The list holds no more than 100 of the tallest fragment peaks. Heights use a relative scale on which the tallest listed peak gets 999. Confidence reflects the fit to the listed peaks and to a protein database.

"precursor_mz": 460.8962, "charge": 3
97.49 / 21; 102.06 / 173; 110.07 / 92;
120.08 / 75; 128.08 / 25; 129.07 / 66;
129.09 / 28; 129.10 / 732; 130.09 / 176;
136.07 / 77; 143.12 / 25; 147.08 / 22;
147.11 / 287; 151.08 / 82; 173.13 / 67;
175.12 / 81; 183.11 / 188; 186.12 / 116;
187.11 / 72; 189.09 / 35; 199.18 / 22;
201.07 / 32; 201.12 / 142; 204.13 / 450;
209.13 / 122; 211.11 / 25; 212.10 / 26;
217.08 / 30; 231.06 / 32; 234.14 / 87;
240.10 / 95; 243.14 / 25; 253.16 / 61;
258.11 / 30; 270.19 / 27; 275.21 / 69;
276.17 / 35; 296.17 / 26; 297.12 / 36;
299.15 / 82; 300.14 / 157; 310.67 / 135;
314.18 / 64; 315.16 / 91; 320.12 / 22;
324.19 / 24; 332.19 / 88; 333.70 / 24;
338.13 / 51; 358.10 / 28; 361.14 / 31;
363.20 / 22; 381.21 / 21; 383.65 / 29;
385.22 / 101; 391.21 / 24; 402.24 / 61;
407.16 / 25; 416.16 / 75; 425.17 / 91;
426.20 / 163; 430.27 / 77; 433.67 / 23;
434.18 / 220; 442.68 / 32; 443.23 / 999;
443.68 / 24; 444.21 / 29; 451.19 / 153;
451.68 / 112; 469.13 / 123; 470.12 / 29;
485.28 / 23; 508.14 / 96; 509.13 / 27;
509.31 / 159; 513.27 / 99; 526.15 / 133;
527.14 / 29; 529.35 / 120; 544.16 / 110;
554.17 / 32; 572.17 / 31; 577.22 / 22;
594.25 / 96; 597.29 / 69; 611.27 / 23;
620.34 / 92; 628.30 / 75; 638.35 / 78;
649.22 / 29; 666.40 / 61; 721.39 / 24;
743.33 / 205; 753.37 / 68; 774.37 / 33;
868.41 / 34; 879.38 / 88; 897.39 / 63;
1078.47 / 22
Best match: LRDQN(deam)DESFKK
Certainty: very high
Elemental formula: C58H93N17O22 | Precursor error: -1.0 ppm | Intensity explained: 32% | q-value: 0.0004 | Protein match: RING finger protein PSH1 (PSH1, Q12161) | Protein positions: 96-106 | Protein's organism: Saccharomyces cerevisiae | Order not shown by the fragments: L1-R2, S8-F9
Identified fragments:
y1 147.11
y2 275.21
y4 509.31
y5 638.35
y6 753.37
y7 868.41
b2 270.19
b3 385.22
b4 513.27
b5 628.30
b6 743.33
y1-H2O 129.10
y1-NH3 130.09
y5-H2O 620.34
y5-H2O²⁺ 310.67
y7-NH3²⁺ 426.20
b2-NH3 253.16
b5-NH3 611.27
a4 485.28
int. SFK 363.20
immonium E 102.06
immonium F 120.08

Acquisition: Material from Saccharomyces cerevisiae was analysed. Recorded for this sample: material: whole cell lysate, affinity pulldown eluate; medium: YPD; time: mid-exponential phase. The proteins were cleaved with trypsin. The peptides were measured on Q Exactive.